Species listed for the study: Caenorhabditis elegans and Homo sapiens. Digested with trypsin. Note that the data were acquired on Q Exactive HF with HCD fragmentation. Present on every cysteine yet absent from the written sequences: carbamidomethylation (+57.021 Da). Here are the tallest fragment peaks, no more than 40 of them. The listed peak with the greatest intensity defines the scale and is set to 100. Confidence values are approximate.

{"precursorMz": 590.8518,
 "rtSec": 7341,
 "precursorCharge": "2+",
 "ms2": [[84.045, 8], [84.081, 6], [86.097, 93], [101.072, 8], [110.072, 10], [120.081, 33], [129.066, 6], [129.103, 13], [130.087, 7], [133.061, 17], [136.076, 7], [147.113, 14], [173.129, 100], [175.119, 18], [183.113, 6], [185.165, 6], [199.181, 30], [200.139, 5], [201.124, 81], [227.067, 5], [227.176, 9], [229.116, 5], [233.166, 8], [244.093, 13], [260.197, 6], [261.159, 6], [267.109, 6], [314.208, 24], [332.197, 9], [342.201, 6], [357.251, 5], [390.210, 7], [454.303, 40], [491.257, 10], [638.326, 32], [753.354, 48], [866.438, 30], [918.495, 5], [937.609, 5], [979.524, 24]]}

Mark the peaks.
Imm-L/I: 86.097
y4: 454.303
y1: 147.113
b2: 244.093
y1-H2O: 129.103
Imm-Q-NH3: 84.045
Imm-Q: 101.072
y1-NH3: 130.087
y2: 260.197
Imm-K-NH3: 84.081
y3: 357.251
y9: 937.609
b2-NH3: 227.067

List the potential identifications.
DQSGIILPPIK (99%)